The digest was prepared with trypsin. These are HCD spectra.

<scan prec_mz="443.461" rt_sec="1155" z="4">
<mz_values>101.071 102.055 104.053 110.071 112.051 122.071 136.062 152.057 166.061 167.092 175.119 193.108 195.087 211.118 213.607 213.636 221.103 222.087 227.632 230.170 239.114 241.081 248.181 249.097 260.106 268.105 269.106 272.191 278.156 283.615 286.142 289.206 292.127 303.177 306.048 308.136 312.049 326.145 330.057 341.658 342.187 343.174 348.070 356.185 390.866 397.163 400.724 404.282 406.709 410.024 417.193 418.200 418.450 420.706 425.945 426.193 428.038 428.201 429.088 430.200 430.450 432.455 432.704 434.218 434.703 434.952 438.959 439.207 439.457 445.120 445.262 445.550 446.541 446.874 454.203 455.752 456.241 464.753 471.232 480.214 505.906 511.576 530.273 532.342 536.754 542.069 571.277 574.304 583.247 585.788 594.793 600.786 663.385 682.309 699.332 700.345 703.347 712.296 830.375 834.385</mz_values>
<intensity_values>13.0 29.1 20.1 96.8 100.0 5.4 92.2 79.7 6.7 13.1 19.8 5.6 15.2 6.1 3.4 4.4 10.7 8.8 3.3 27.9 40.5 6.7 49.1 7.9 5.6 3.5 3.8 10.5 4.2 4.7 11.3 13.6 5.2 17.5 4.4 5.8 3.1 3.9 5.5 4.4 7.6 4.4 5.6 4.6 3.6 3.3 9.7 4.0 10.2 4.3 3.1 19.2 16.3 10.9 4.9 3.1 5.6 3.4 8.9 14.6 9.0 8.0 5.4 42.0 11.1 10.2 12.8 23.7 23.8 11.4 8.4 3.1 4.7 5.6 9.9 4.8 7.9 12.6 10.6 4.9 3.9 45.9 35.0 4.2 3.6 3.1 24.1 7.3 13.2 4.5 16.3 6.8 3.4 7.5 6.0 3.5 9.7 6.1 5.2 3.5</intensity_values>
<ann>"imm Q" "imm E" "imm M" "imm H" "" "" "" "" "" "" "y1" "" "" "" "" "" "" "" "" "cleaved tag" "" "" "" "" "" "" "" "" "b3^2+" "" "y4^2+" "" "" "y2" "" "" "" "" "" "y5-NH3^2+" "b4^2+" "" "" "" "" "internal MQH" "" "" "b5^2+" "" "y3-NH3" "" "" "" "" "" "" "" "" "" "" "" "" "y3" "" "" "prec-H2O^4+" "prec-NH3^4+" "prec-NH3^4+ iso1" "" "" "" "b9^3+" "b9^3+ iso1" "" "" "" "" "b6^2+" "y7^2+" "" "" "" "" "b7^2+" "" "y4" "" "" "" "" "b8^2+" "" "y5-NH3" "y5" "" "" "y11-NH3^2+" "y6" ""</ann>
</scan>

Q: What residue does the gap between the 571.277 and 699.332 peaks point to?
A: The match is glutamine (Q): gap 128.055, residue mass 128.059.

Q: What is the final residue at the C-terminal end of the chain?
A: R, that is, arginine.

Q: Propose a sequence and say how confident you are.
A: [+229.1629]-THSQEEMQHMQR (0.90)

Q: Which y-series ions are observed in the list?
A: y1, y2, y3, y4, y5, y6 and y7.